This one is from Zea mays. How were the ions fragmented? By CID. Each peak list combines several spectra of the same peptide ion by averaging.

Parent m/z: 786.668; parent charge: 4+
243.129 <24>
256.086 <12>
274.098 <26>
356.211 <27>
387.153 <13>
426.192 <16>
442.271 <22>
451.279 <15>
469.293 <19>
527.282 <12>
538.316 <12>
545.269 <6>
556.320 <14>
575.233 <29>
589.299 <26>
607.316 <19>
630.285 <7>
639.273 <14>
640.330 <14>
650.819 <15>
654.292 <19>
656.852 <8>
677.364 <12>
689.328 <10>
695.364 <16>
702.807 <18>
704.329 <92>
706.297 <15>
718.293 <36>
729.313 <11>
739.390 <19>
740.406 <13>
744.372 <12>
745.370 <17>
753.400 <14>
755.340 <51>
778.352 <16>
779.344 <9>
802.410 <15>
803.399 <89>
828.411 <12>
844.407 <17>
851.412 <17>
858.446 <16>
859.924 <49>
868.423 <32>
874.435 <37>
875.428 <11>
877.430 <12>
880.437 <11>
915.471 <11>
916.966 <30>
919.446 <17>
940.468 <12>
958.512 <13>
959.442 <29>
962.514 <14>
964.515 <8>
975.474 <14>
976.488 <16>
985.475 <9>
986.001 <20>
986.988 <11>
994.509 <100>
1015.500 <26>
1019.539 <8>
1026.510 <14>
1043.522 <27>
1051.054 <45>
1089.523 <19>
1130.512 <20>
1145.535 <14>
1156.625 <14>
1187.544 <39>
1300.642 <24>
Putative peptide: EIILSTNSGQIGVLPNHAPINTAVDM[Oxidation]GPLR
Posterior probability: 0.99
PTMs: oxidation on M26 | Chemical formula: C136H227N39O44S | Calculated monoisotopic mass: 3142.6445 Da | Share of listed intensity explained: 53% | Protein: ATP synthase epsilon chain, chloroplastic (atpE, P00835) | Residues: 21-50
Peak assignments:
ion	m/z
b2+	243.129
b3+	356.211
internal NSGQ	387.153
y4+	442.271
b4-H2O+	451.279
b4+	469.293
b5-H2O+	538.316
y10++	545.269
b5+	556.320
y5+	589.299
y6-CH4SO+	640.330
y6+	704.329
y7-CH4SO+	739.390
y14-H2O++	745.370
b7-H2O+	753.400
y7+	803.399
y16-NH3++	851.412
b8+	858.446
y16++	859.924
y8+	874.435
y8+ 13C	875.428
b9+	915.471
b19-H2O++	962.514
y9+	975.474
y9+ 13C	976.488
y19-NH3++	986.001
y19++	994.509
b20-NH3++	1019.539
b10-NH3+	1026.510
b10+	1043.522
y20++	1051.054
y10+	1089.523
b11+	1156.625